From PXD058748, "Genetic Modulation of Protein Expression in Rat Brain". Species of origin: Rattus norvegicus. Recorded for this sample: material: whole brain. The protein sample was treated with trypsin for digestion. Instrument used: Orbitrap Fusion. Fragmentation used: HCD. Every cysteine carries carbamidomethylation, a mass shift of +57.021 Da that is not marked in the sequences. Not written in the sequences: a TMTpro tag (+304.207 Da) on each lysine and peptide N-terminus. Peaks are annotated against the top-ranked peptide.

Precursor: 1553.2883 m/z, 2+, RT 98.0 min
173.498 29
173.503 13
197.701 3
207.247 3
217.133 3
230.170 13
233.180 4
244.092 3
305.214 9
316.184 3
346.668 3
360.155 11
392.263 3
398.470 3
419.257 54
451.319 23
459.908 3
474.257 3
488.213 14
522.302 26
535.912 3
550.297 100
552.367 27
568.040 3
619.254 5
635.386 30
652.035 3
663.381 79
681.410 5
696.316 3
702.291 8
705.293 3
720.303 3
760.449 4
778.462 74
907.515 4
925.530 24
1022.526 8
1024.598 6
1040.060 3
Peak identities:
- 244.092: int(DQ)
- 305.214: intact tag
- 360.155: int(PFD)
- 419.257: b1
- 451.319: y1
- 488.213: int(PFDQ)
- 522.302: a2
- 550.297: b2
- 552.367: y2
- 619.254: int(PFDQM)
- 635.386: a3
- 663.381: b3
- 681.410: y3
- 720.303: int(PFDQMT)
- 760.449: y4-H2O
- 778.462: y4
- 925.530: y5
- 1022.526: b6
- 1024.598: y6
Best hit: NMIPFDQMTIDDLNEVFPETK
Match confidence: almost certain
Mods: only the fixed ones; Theoretical neutral mass: 3104.5696 Da; Mass error: -2.4 ppm; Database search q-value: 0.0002; Protein: ATP synthase peripheral stalk subunit d, mitochondrial (Atp5pd, P31399); Position in protein: 124-144; Species: Rattus norvegicus; Order taken from the database: P4-D6, Q7-E15